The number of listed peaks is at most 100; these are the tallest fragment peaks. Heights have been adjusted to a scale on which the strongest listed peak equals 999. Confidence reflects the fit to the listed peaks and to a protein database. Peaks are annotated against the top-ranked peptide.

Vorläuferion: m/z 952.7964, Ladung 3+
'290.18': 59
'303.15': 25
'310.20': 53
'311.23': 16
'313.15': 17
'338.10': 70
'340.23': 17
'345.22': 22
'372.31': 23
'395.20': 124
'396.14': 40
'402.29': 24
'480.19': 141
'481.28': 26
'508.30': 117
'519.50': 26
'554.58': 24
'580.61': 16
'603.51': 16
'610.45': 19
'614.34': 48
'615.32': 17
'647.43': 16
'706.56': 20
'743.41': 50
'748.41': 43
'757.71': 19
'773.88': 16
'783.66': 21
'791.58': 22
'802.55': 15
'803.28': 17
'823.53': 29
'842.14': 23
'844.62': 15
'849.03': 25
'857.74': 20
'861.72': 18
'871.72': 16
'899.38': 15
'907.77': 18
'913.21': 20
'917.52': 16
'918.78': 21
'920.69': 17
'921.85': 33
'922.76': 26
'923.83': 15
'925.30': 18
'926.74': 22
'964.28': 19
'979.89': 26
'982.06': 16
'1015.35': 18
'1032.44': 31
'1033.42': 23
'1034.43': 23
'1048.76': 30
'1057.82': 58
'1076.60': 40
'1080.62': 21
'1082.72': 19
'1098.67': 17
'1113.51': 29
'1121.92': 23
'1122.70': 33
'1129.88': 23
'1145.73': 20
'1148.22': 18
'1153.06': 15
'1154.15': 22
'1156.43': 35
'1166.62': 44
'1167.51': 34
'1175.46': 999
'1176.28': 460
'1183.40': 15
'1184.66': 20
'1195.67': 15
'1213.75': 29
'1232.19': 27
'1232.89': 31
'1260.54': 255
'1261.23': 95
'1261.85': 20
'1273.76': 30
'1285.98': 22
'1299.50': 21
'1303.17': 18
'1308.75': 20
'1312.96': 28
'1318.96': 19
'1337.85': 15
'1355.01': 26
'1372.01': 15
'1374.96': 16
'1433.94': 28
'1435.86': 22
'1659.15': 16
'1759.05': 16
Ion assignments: [(345.22, "y3 +PTK"), (402.29, "y4 +G"), (748.41, "y7 +TNM"), (1076.60, "y10 +SQL"), (1175.46, "y21++"), (1260.54, "y23++ +GI"), (338.10, "b2 +YC[Propionamide]"), (395.20, "b3 +G"), (508.30, "b4 +I"), (310.20, "a2"), (480.19, "a4"), (396.14, "b3 isotope")]
Proposed peptides:
1. YC[Propionamide]GIPGEYWLGNDKISQLTNMGPTK: 0.75

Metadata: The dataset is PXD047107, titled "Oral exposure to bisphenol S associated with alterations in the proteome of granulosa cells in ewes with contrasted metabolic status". The sample was obtained from Ovis aries. Conditions of this sample: strain: Ile-de-France; material: granulosa cells from preovulatory follicles; fraction: gel band 1. Proteins were subjected to digestion with trypsin. The mass spectrometer was LTQ Orbitrap Velos. Fragments were measured at unit resolution, so match them within 0.5 m/z.